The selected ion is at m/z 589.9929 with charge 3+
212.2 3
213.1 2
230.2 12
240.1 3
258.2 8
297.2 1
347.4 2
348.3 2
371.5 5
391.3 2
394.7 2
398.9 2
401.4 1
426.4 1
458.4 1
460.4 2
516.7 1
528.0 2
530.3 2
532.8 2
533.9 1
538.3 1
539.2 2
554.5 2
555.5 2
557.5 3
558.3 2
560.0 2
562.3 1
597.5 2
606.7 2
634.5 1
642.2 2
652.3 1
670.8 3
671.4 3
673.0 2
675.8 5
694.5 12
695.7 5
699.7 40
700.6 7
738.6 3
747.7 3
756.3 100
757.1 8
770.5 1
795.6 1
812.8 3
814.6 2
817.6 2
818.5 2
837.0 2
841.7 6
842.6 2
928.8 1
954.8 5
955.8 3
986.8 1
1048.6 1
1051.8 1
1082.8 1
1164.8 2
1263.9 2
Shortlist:
1. (+57.02)-SILGEEGALFPHIVTK | moderate
Precursor neutral mass: 1766.957 Da
Labelled peaks:
212.2 3 ?
213.1 2 ?
230.2 12 a2 or y2-H2O
240.1 3 ?
258.2 8 b2
297.2 1 ?
347.4 2 ?
348.3 2 ?
371.5 5 b3
391.3 2 ?
394.7 2 ?
398.9 2 ?
401.4 1 ?
426.4 1 ?
458.4 1 ?
460.4 2 y4
516.7 1 ?
528.0 2 ?
530.3 2 ?
532.8 2 ?
533.9 1 ?
538.3 1 ?
539.2 2 ?
554.5 2 ?
555.5 2 ?
557.5 3 b5
558.3 2 ?
560.0 2 ?
562.3 1 ?
597.5 2 y5
606.7 2 y11++
634.5 1 ?
642.2 2 ?
652.3 1 ?
670.8 3 ?
671.4 3 ?
673.0 2 ?
675.8 5 ?
694.5 12 y6
695.7 5 y6 M+1
699.7 40 y13++
700.6 7 ?
738.6 3 ?
747.7 3 ?
756.3 100 y14++
757.1 8 ?
770.5 1 ?
795.6 1 ?
812.8 3 y15++
814.6 2 ?
817.6 2 ?
818.5 2 ?
837.0 2 ?
841.7 6 y7
842.6 2 y7 M+1
928.8 1 ?
954.8 5 y8
955.8 3 y8 M+1
986.8 1 ?
1048.6 1 ?
1051.8 1 ?
1082.8 1 ?
1164.8 2 ?
1263.9 2 ?

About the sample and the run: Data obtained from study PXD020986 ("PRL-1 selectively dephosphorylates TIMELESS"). The specimen is from Drosophila melanogaster. Conditions of this sample: strain: S2; material: cells, immunoprecipitated gel band. Proteolysis: trypsin. Run on LTQ Orbitrap Elite, fragmented with CID. Fragment masses are of low resolution, good to about 0.5 m/z.